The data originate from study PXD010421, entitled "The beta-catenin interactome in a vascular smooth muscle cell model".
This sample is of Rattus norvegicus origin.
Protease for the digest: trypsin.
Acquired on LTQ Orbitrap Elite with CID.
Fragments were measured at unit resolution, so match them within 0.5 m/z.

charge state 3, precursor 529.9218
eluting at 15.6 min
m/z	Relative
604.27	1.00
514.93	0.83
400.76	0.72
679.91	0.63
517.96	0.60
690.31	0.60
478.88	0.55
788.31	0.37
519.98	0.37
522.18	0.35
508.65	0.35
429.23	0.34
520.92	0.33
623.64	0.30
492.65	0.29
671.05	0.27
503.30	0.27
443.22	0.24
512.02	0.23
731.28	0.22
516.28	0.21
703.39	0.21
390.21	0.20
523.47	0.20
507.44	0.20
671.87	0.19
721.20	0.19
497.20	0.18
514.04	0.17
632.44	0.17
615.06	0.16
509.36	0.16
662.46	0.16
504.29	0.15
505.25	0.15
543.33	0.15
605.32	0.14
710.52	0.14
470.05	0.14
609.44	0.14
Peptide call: [Carbamidomethyl]-GDDKEEGPVTEQVK (low); else GD[Carbamidomethyl]DKEEGPVTEQVK (very low)
Fragment matches for the first candidate:
mz,ion
400.76,y7^2+
429.23,y8^2+
443.22,b8^2+
492.65,b9^2+
503.30,y4
543.33,b10^2+
604.27,y5
605.32,y5 iso1
679.91,y12^2+
703.39,y6
731.28,b6
788.31,b7